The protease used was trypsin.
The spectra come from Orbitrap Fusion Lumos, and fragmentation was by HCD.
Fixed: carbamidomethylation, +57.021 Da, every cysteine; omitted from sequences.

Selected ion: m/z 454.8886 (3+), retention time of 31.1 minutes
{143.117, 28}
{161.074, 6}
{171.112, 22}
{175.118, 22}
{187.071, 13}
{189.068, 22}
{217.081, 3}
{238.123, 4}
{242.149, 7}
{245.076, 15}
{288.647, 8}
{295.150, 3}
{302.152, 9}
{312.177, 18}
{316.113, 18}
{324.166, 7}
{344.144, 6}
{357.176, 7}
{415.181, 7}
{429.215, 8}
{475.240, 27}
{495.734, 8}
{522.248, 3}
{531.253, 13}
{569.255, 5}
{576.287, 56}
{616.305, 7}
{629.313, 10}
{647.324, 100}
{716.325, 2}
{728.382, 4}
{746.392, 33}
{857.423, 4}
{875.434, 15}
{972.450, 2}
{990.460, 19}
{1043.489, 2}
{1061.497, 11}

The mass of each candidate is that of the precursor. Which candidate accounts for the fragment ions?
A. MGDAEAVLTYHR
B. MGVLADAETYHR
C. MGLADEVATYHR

Option C. Matched b and y ions by option: 8 for A, 8 for B and 18 for C.

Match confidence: 0.99
Peak labels: 647.324 is y5, 576.287 is y4, 746.392 is y6, 143.117 is int. GL-CO, 475.240 is y3, 189.068 is b2, 175.118 is y1, 171.112 is int. GL, 990.460 is y8, 312.177 is y2, 316.113 is int. ADE, 875.434 is y7, 245.076 is int. DE, 531.253 is y9++, 187.071 is int. AD, 1061.497 is y9, 629.313 is y5-H2O, 302.152 is b3, 288.647 is y4++, 495.734 is y8++, 429.215 is y7-H2O++, 324.166 is y5++, 415.181 is int. ADEV, 242.149 is int. GLA, 616.305 is y11++, 357.176 is int. GLAD, 344.144 is int. DEV, 161.074 is a2, 238.123 is y3++, 857.423 is y7-H2O, 728.382 is y6-H2O, 522.248 is y9-H2O++, 217.081 is int. DE-CO, 295.150 is y2-NH3, 972.450 is y8-H2O, 716.325 is b7, 1043.489 is y9-H2O